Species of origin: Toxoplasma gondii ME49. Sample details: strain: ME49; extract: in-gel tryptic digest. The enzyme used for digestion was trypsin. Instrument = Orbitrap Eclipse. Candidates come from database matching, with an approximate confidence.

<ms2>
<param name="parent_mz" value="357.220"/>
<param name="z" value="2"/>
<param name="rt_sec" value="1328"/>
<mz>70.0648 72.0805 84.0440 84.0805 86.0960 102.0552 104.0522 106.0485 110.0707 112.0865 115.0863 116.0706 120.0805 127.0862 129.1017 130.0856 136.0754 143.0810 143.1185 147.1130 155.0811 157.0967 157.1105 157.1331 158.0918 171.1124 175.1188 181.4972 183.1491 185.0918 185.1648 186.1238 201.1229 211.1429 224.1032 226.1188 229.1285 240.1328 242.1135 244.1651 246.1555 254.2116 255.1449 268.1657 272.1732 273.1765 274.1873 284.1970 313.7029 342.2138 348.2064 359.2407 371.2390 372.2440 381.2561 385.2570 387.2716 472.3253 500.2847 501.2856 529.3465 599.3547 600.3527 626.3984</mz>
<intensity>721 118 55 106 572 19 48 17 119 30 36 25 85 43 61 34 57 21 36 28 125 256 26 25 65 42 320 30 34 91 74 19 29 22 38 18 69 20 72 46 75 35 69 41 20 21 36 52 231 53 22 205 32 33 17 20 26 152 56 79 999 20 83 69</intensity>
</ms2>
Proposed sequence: SPGLLAR (very strong)
Modifications: none
Formula: C31H56N10O9
Monoisotopic mass: 712.4232 Da
Explained intensity: 71%
Bond coverage: 6 of 6
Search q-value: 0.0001
Precursor neutral mass: 712.425 Da
Stretches of unproven order: none
Ion assignments:
175.1188  y1
246.1555  y2
359.2407  y3
472.3253  y4
529.3465  y5
626.3984  y6
313.7029  y6++
185.0918  b2
242.1135  b3
158.0918  y1-NH3
229.1285  y2-NH3
342.2138  y3-NH3
224.1032  b3-H2O
157.0967  a2
127.0862  internal-PG-CO
143.1185  internal-GL-CO
155.0811  internal-PG
171.1124  internal-GL
268.1657  internal-PGL
284.1970  internal-GLL
70.0648  immonium P
86.0960  immonium L/I
112.0865  immonium R-NH3